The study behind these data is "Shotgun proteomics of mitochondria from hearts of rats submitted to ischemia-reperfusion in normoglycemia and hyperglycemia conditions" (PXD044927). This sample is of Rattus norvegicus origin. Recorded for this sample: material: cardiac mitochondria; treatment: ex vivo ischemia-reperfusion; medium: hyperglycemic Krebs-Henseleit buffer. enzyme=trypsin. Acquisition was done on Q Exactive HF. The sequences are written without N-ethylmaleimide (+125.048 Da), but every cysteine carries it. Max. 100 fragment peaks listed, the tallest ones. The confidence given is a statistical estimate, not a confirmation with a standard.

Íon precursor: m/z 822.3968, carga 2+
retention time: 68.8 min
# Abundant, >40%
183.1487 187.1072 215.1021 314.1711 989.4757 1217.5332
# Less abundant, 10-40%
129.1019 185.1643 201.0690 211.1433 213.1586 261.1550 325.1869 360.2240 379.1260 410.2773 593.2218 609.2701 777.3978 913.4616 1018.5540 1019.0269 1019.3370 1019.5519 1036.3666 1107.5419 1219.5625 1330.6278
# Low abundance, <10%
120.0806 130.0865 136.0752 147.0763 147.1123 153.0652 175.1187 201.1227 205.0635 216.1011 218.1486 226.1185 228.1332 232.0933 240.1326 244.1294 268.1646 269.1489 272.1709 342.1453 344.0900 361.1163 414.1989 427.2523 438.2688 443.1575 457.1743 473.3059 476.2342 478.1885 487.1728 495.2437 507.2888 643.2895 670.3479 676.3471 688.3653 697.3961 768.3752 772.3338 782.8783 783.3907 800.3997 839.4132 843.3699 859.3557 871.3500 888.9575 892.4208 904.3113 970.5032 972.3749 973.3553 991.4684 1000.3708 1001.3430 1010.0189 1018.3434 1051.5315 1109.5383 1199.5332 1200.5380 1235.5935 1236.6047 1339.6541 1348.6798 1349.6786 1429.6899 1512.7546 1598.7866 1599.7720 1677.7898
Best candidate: DVVICPDTSLEEAK
Confidence: confident
Next best: nothing close
Modified residues: only the fixed ones; Chemical formula: C70H114N16O27S; Explained intensity: 41%; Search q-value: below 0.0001; Measured neutral mass: 1642.779 Da; Order not fixed by the main ion series: D1-V2, S9-L10
Interpreted peaks:
* 129.1019 = y(1)-H2O
* 130.0865 = y(1)-NH3
* 147.1123 = y(1)
* 187.1072 = a(2)
* 201.1227 = y(2)-NH3
* 215.1021 = b(2)
* 218.1486 = y(2)
* 314.1711 = b(3)
* 427.2523 = b(4)
* 476.2342 = y(4)
* 495.2437 = y(9) 2+
* 609.2701 = y(10) 2+
* 643.2895 = internal PDTSLE
* 676.3471 = y(6)
* 777.3978 = y(7)
* 892.4208 = y(8)
* 989.4757 = y(9)
* 1199.5332 = y(10)-H2O
* 1200.5380 = y(10)-H2O M+1
* 1217.5332 = y(10)
* 1330.6278 = y(11)
* 1429.6899 = y(12)